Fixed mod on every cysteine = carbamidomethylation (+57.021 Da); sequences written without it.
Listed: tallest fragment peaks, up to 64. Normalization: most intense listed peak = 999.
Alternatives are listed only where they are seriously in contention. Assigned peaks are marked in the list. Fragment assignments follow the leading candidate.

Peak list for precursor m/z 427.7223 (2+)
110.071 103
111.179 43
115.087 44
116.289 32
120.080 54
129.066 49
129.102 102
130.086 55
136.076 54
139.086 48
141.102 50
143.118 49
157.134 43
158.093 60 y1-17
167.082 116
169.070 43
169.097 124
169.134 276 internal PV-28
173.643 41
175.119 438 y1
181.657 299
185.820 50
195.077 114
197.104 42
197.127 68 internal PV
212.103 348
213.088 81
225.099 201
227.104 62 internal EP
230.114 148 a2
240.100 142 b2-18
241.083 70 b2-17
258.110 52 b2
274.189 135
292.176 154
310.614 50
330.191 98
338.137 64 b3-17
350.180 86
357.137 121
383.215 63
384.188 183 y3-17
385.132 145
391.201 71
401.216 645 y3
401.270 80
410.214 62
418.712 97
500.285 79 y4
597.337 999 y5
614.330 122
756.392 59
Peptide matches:
#1 QEPVPER - 0.98
Modified residues: none
Formula: C36H59N11O13
Calculated monoisotopic mass: 853.4294 Da
Intensity explained: 48%
Bonds covered: 4 of 6
Source protein: Possible transcriptional regulatory protein (Probably TetR-family) (Rv3055, P95103)
Location: 16-22
Organism: Mycobacterium tuberculosis
Precursor neutral mass: 853.430 Da
Stretches of unproven order: Q1-E2, P5-E6

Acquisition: The specimen is from Mycobacterium tuberculosis H37Rv. The proteins had been digested by trypsin. Instrument | Orbitrap Eclipse.